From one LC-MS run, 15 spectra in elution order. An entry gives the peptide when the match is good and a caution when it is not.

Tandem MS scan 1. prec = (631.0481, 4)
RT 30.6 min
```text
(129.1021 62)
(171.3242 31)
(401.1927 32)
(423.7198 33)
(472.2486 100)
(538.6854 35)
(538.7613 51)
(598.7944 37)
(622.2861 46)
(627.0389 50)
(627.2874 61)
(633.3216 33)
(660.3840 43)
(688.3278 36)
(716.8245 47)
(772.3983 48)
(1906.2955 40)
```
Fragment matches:
m/z 472.2486: y4
m/z 772.3983: y7
m/z 688.3278: y12²⁺
m/z 716.8245: y13²⁺
m/z 660.3840: b5
m/z 423.7198: b7²⁺
Best match: VREFKGEENGIDC[Carbamidomethyl]SQGDKPAER
Conf.: probable
Protein's organism: Mus musculus; Neutral mass: 2520.163 Da

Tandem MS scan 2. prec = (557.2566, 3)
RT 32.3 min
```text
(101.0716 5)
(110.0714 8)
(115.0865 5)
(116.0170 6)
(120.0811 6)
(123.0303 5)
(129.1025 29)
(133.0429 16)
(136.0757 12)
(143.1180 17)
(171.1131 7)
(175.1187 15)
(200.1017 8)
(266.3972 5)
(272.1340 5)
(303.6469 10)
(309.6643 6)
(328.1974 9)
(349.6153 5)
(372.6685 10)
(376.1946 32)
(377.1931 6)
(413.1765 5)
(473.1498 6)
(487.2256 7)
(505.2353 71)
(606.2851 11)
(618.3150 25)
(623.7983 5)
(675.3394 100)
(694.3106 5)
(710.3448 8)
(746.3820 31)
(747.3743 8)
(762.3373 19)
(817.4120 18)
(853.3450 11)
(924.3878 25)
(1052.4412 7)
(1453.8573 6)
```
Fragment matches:
m/z 175.1187: y1
m/z 376.1946: y3
m/z 505.2353: y4
m/z 618.3150: y5
m/z 309.6643: y5²⁺
m/z 675.3394: y6
m/z 746.3820: y7
m/z 817.4120: y8
m/z 328.1974: b3
m/z 606.2851: b5
m/z 303.6469: b5²⁺
m/z 853.3450: b7
m/z 924.3878: b8
m/z 1052.4412: b10
m/z 272.1340: y2-NH3
m/z 487.2256: y4-H2O
m/z 762.3373: y14-H2O²⁺
m/z 143.1180: internal GL-CO
m/z 171.1131: internal GL
m/z 200.1017: internal AQ
m/z 101.0716: Q immonium
m/z 133.0429: C(cam) immonium
m/z 136.0757: Y immonium
Best match: KAQYDSC[Carbamidomethyl]AAGLESNR
Conf.: secure
Protein's organism: Mus musculus; Neutral mass: 1668.748 Da

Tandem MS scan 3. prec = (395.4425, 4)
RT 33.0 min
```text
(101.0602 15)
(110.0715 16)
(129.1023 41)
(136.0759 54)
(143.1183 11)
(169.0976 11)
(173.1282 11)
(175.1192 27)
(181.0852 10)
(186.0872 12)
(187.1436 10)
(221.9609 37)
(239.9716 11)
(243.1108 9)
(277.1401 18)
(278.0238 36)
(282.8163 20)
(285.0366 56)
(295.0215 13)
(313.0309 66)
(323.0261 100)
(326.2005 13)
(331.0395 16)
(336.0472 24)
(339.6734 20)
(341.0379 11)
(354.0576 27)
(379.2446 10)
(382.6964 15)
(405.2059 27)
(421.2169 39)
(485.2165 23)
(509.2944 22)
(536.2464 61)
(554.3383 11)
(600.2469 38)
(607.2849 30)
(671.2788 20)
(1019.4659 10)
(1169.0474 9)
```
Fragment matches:
m/z 175.1192: y1
m/z 485.2165: y3
m/z 243.1108: y3²⁺
m/z 600.2469: y4
m/z 671.2788: y5
m/z 379.2446: b3
m/z 405.2059: b7²⁺
m/z 421.2169: y3-CH4SO
m/z 536.2464: y4-CH4SO
m/z 607.2849: y5-CH4SO
m/z 339.6734: b6-NH3²⁺
m/z 110.0715: H immonium
m/z 136.0759: Y immonium
Best match: KHIMGQNVADYM[Oxidation]R
Conf.: secure
Protein's organism: Mus musculus; Neutral mass: 1577.741 Da

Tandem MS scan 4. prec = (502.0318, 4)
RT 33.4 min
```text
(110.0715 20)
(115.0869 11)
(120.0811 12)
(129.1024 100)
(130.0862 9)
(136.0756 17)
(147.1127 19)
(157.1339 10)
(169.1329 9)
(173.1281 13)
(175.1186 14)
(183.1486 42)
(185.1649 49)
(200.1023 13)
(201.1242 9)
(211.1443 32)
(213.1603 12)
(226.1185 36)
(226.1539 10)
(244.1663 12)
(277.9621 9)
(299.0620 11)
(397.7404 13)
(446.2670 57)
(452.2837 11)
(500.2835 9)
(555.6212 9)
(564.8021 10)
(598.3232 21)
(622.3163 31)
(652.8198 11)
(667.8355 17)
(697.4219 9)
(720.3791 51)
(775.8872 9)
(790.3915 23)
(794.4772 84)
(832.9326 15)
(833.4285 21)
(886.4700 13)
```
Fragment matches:
m/z 147.1127: y1
m/z 244.1663: y2
m/z 886.4700: y7
m/z 500.2835: y8²⁺
m/z 564.8021: y9²⁺
m/z 622.3163: y10²⁺
m/z 720.3791: y12²⁺
m/z 832.9326: y14²⁺
m/z 555.6212: y14³⁺
m/z 598.3232: y15³⁺
m/z 213.1603: b2
m/z 129.1024: y1-H2O
m/z 130.0862: y1-NH3
m/z 226.1539: y2-H2O
m/z 775.8872: y13-NH3²⁺
m/z 211.1443: b4-NH3²⁺
m/z 185.1649: a2
m/z 833.4285: y14²⁺ 13C
Best match: IVKPQPVDEINEKDRPK
Conf.: secure
Protein's organism: Mus musculus; Neutral mass: 2004.098 Da

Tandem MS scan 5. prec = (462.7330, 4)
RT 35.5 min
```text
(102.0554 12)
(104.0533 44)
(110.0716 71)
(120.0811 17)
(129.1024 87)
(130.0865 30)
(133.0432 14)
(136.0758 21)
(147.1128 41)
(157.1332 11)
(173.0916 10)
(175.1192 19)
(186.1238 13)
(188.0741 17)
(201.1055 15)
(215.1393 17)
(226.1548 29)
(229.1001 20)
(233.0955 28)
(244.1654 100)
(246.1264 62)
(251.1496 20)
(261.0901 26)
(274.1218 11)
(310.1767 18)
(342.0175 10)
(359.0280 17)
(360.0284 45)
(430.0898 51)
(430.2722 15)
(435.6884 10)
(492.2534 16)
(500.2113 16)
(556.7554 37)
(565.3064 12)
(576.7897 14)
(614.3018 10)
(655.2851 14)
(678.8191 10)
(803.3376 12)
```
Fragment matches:
m/z 147.1128: y1
m/z 244.1654: y2
m/z 492.2534: y13³⁺
m/z 261.0901: b2
m/z 129.1024: y1-H2O
m/z 130.0865: y1-NH3
m/z 226.1548: y2-H2O
m/z 233.0955: a2
m/z 102.0554: E immonium
m/z 104.0533: M immonium
m/z 110.0716: H immonium
Best match: MELHGKPMEVEHSVPK
Conf.: probable
Protein's organism: Mus musculus; Neutral mass: 1846.903 Da

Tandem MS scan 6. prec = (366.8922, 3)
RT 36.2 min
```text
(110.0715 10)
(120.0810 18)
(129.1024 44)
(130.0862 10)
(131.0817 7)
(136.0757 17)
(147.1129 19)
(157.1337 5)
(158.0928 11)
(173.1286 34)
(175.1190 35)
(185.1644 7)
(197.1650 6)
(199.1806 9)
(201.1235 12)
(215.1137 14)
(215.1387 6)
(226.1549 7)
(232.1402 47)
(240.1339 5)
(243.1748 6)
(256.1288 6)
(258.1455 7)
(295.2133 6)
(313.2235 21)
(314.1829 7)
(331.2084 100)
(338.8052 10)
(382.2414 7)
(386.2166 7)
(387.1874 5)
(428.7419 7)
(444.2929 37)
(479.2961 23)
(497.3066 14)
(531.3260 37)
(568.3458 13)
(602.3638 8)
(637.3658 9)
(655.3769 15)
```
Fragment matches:
m/z 175.1190: y1
m/z 232.1402: y2
m/z 331.2084: y3
m/z 444.2929: y4
m/z 531.3260: y5
m/z 602.3638: y6
m/z 313.2235: b3
m/z 497.3066: b5
m/z 568.3458: b6
m/z 655.3769: b7
m/z 158.0928: y1-NH3
m/z 215.1137: y2-NH3
m/z 314.1829: y3-NH3
m/z 295.2133: b3-H2O
m/z 479.2961: b5-H2O
m/z 637.3658: b7-H2O
m/z 173.1286: internal SL-CO
m/z 201.1235: internal SL
m/z 256.1288: internal PSA
Best match: KALPSASLVGR
Conf.: secure
Protein's organism: Mus musculus; Neutral mass: 1097.655 Da

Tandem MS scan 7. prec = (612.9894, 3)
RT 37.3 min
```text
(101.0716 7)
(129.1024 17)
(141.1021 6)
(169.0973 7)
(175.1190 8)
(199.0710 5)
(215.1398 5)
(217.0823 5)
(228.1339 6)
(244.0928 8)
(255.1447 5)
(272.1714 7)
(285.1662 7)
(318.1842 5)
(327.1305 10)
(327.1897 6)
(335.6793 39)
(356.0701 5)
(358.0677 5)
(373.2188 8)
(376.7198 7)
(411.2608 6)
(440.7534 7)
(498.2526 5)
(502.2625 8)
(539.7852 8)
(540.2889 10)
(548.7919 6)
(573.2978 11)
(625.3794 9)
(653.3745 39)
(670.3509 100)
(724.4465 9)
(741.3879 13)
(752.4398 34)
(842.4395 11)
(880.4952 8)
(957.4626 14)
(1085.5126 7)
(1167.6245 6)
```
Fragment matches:
m/z 175.1190: y1
m/z 272.1714: y2
m/z 373.2188: y3
m/z 502.2625: y4
m/z 573.2978: y5
m/z 670.3509: y6
m/z 335.6793: y6²⁺
m/z 741.3879: y7
m/z 842.4395: y8
m/z 957.4626: y9
m/z 1085.5126: y10
m/z 285.1662: b2
m/z 540.2889: b5
m/z 653.3745: b6
m/z 327.1897: b6²⁺
m/z 752.4398: b7
m/z 376.7198: b7²⁺
m/z 880.4952: b8
m/z 440.7534: b8²⁺
m/z 548.7919: b10²⁺
m/z 255.1447: y2-NH3
m/z 318.1842: b6-H2O²⁺
m/z 539.7852: b10-H2O²⁺
m/z 101.0716: a1
m/z 625.3794: a6
m/z 724.4465: a7
m/z 141.1021: internal PA-CO
m/z 169.0973: internal PA
m/z 199.0710: internal DT-H2O
m/z 217.0823: internal DT
m/z 228.1339: internal VQ
m/z 244.0928: internal QD
Best match: QRPASLVQDTAPAETPR
Conf.: secure
Protein's organism: Mus musculus; Neutral mass: 1835.946 Da

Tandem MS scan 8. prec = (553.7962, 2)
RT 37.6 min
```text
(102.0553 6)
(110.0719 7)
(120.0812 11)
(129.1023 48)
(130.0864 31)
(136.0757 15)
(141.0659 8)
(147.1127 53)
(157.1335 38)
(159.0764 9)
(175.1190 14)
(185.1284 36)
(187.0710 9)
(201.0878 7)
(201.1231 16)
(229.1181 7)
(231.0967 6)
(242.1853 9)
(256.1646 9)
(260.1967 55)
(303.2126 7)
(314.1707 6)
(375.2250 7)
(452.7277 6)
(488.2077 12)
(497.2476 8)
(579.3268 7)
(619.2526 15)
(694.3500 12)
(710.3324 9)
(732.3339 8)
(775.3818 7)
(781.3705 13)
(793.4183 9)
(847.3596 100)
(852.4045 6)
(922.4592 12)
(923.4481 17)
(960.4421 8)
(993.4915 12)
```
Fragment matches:
m/z 175.1190: y1
m/z 303.2126: y2
m/z 579.3268: y4
m/z 694.3500: y5
m/z 793.4183: y6
m/z 922.4592: y7
m/z 993.4915: y8
m/z 497.2476: y8²⁺
m/z 185.1284: b2
m/z 314.1707: b3
m/z 452.7277: y7-H2O²⁺
m/z 157.1335: a2
m/z 102.0553: E immonium
m/z 120.0812: F immonium
Best match: IAEVDFEKR
Conf.: secure
Protein's organism: Mus musculus; Neutral mass: 1105.578 Da
Further peaks fit a co-eluting peptide: SREDMIDIK, charge 2, m/z 553.78; its peaks: y1 147.1127, y2 260.1967, y3 375.2250, b4 488.2077, b5 619.2526, b6 732.3339, b7 847.3596, b8 960.4421

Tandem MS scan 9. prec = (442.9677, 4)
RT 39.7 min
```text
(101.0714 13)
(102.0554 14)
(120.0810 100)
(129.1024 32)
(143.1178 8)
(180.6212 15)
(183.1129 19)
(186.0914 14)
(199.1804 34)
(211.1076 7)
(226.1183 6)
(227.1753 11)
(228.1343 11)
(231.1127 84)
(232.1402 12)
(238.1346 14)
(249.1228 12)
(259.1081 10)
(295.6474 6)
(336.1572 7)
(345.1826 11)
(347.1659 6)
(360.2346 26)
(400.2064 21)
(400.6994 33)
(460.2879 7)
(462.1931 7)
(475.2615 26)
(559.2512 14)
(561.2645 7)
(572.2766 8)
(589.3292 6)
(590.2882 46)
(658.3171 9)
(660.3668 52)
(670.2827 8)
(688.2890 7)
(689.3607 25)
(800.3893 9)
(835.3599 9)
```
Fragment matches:
m/z 360.2346: y3
m/z 180.6212: y3²⁺
m/z 475.2615: y4
m/z 238.1346: y4²⁺
m/z 590.2882: y5
m/z 295.6474: y5²⁺
m/z 689.3607: y6
m/z 345.1826: y6²⁺
m/z 129.1024: y1-H2O
m/z 572.2766: y5-H2O
m/z 800.3893: y7-NH3
m/z 400.2064: y7-H2O²⁺
m/z 400.6994: y7-NH3²⁺
m/z 259.1081: b2-H2O
m/z 688.2890: b6-H2O
m/z 835.3599: b7-H2O
m/z 102.0554: a1
m/z 249.1228: a2
m/z 228.1343: internal VQ
m/z 101.0714: Q immonium
m/z 120.0810: F immonium
Best match: EFEDKGFVQVDDGRK
Conf.: probable
Protein's organism: Mus musculus; Neutral mass: 1767.842 Da

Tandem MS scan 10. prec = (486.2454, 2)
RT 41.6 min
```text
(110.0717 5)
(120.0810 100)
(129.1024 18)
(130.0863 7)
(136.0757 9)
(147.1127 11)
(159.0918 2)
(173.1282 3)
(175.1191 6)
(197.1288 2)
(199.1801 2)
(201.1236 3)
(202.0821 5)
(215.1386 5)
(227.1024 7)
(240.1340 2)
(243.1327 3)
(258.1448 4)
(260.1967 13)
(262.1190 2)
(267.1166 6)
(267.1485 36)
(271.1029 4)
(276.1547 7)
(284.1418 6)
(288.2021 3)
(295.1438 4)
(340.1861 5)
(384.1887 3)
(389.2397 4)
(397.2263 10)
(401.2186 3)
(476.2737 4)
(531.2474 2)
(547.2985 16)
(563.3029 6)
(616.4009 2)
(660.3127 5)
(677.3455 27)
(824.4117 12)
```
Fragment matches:
m/z 147.1127: y1
m/z 276.1547: y2
m/z 389.2397: y3
m/z 476.2737: y4
m/z 563.3029: y5
m/z 677.3455: y6
m/z 824.4117: y7
m/z 295.1438: b2
m/z 129.1024: y1-H2O
m/z 130.0863: y1-NH3
m/z 258.1448: y2-H2O
m/z 660.3127: y6-NH3
m/z 267.1485: a2
m/z 173.1282: internal SL-CO
m/z 201.1236: internal SL
m/z 202.0821: internal NS
m/z 215.1386: internal LE-CO
m/z 243.1327: internal LE
m/z 262.1190: internal FN
m/z 120.0810: F immonium
Best match: FFNSSLEK
Conf.: secure
Protein's organism: Mus musculus; Neutral mass: 970.476 Da

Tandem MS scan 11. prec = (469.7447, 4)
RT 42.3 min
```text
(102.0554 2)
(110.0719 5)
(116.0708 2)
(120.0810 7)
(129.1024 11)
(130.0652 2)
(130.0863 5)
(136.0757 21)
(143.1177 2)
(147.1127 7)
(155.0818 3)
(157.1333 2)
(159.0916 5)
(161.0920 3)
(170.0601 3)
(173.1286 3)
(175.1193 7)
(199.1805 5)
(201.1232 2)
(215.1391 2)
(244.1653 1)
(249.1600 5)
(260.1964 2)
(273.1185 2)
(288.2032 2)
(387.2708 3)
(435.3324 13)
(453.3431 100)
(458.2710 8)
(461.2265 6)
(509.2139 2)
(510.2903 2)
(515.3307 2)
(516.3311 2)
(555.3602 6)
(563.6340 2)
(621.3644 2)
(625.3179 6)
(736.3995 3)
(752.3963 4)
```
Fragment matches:
m/z 175.1193: y1
m/z 458.2710: y4
m/z 199.1805: a2
m/z 102.0554: E immonium
m/z 110.0719: H immonium
m/z 136.0757: Y immonium
Best match: ILLEHYYKENDPSVR
Conf.: uncertain
Neutral mass: 1874.950 Da

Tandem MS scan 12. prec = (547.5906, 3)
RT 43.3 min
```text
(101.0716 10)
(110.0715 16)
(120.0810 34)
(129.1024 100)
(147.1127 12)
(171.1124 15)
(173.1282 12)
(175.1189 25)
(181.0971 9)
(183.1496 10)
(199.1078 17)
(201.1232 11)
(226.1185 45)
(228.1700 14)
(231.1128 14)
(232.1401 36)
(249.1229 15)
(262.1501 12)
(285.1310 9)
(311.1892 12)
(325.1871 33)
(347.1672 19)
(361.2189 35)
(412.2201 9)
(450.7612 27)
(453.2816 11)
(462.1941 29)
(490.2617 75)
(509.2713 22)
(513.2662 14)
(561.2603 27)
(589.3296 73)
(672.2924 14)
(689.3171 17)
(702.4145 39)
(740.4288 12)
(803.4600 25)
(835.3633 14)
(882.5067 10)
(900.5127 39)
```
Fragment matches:
m/z 175.1189: y1
m/z 232.1401: y2
m/z 347.1672: y3
m/z 462.1941: y4
m/z 561.2603: y5
m/z 689.3171: y6
m/z 672.2924: y6-NH3
m/z 835.3633: b7-H2O
m/z 249.1229: a2
m/z 101.0716: Q immonium
m/z 120.0810: F immonium
Best match: EFEDKGFVQVDDGR
Conf.: probable
Protein's organism: Mus musculus; Neutral mass: 1639.750 Da
Further peaks fit a co-eluting peptide: KVPQVSTPTLVEVSR, charge 3, m/z 547.32; its peaks: b2 228.1700, y2 262.1501, y3 361.2189, b4 453.2816, y4 490.2617, y5 589.3296, y6 702.4145, b7 740.4288, y7 803.4600, y8 900.5127

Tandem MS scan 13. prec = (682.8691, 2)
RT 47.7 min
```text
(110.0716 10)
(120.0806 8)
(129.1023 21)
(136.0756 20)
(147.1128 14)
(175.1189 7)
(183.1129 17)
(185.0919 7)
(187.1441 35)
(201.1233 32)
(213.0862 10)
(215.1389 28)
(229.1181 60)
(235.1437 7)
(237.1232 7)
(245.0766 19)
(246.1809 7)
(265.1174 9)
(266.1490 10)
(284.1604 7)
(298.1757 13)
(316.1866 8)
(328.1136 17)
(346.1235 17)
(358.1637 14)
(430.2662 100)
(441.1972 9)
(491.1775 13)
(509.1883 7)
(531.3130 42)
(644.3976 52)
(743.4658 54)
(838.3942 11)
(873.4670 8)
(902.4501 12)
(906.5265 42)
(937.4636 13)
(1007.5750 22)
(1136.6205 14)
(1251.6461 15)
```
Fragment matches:
m/z 147.1128: y1
m/z 246.1809: y2
m/z 430.2662: y4
m/z 531.3130: y5
m/z 644.3976: y6
m/z 743.4658: y7
m/z 906.5265: y8
m/z 1007.5750: y9
m/z 1136.6205: y10
m/z 1251.6461: y11
m/z 229.1181: b2
m/z 358.1637: b3
m/z 129.1023: y1-H2O
m/z 316.1866: y3-NH3
m/z 441.1972: b4-H2O
m/z 201.1233: a2
m/z 185.0919: internal PS
m/z 187.1441: internal LT-CO
m/z 215.1389: internal LT
m/z 237.1232: internal TY-CO
m/z 245.0766: internal DE
m/z 265.1174: internal TY
m/z 266.1490: internal PSV-H2O
m/z 284.1604: internal PSV
m/z 328.1136: internal DET-H2O
m/z 346.1235: internal DET
m/z 509.1883: internal DETY
m/z 136.0756: Y immonium
Best match: IDETYVLTPSVK
Conf.: secure
Protein's organism: Mus musculus; Neutral mass: 1363.724 Da

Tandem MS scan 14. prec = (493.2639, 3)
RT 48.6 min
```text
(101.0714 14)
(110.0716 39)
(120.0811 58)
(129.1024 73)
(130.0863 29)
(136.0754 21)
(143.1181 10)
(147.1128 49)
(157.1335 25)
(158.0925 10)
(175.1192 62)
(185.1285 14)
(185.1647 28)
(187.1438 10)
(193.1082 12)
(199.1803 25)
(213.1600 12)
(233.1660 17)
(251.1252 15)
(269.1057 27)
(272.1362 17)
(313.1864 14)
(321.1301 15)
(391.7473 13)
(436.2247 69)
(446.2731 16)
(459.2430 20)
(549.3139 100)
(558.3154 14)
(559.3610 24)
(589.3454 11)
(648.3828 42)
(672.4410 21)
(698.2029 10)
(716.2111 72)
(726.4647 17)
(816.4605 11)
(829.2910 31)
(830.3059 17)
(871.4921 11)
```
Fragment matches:
m/z 175.1192: y1
m/z 459.2430: y3
m/z 558.3154: y4
m/z 158.0925: y1-NH3
m/z 110.0716: H immonium
m/z 120.0811: F immonium
Best match: KIFSSDELVHFR
Conf.: probable
Protein's organism: Mus musculus; Neutral mass: 1476.770 Da

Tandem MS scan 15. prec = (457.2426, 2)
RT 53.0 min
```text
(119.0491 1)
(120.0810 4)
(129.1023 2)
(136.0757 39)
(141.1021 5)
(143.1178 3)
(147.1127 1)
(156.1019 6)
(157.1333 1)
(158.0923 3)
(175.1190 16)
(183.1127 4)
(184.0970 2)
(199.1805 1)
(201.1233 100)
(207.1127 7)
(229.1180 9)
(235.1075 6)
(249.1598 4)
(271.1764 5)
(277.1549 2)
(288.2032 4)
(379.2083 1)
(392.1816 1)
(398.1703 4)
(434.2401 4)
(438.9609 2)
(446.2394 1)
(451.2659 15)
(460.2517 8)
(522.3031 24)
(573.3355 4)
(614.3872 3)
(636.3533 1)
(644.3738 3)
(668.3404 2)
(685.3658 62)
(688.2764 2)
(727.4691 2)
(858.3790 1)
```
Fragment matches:
m/z 175.1190: y1
m/z 288.2032: y2
m/z 451.2659: y3
m/z 522.3031: y4
m/z 685.3658: y5
m/z 229.1180: b2
m/z 392.1816: b3
m/z 158.0923: y1-NH3
m/z 271.1764: y2-NH3
m/z 434.2401: y3-NH3
m/z 668.3404: y5-NH3
m/z 201.1233: a2
m/z 207.1127: internal YA-CO
m/z 235.1075: internal YA
m/z 249.1598: internal IY-CO
m/z 277.1549: internal IY
m/z 398.1703: internal YAY
m/z 136.0757: Y immonium
Best match: DIYAYLR
Conf.: secure
Protein's organism: Mus musculus; Neutral mass: 912.471 Da

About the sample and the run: The material is from Mus musculus. Experimental condition: strain: E14 mouse embryonic stem cells; material: cell lysate; genotype: stable expression of human PADI4; extract: cyclic peptide pull-down. Proteins were subjected to digestion with trypsin. Mass spectrometer Q Exactive, fragmentation HCD.